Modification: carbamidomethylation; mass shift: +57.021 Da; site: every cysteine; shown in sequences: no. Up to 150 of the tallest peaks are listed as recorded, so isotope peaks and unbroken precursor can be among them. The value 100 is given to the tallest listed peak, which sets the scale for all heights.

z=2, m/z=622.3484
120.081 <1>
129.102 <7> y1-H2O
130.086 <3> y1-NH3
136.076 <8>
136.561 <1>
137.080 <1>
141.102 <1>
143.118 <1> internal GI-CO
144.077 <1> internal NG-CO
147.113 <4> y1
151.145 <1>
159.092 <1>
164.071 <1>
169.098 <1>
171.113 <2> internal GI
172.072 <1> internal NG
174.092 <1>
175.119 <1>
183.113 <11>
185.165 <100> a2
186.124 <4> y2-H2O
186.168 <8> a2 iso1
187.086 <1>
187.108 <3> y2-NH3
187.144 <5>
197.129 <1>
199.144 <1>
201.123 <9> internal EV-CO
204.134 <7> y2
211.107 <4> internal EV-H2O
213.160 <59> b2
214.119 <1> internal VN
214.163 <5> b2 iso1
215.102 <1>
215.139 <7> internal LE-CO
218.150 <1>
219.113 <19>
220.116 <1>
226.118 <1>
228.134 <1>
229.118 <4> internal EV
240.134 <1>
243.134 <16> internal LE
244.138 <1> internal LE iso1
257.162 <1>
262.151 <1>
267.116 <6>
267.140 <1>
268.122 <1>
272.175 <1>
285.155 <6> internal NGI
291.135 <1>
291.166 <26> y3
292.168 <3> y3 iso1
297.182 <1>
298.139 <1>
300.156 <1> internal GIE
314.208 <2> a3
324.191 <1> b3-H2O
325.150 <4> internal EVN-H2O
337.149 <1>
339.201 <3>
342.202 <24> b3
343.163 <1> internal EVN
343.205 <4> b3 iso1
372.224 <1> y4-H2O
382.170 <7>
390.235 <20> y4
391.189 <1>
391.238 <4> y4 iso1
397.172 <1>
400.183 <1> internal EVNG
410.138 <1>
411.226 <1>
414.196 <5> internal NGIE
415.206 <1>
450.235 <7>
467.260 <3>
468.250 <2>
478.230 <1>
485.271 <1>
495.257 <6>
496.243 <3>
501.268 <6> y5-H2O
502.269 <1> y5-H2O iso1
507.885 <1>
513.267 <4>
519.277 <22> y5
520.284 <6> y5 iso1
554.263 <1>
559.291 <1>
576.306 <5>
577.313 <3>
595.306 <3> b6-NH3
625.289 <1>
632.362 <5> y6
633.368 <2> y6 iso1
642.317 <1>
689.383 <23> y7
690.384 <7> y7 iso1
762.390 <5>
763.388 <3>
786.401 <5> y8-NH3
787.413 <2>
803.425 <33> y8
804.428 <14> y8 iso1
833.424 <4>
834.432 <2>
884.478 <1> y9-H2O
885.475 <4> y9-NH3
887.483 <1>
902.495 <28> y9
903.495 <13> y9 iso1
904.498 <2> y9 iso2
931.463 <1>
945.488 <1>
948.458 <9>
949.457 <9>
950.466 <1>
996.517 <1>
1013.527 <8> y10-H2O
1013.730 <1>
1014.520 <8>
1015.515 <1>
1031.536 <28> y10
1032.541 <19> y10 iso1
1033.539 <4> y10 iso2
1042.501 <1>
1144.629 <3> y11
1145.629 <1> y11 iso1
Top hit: VLEVNGIEVSGK
Match confidence: 99%
PTMs: none
Formula: C54H94N14O19
Theoretical neutral mass: 1242.6820 Da
Source protein: Partitioning defective 6 homolog beta (PARD6B, Q9BYG5)
Species: Homo sapiens
Residues whose order the peaks leave open: none

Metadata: The sample material stems from Homo sapiens. The fragmentation method was HCD.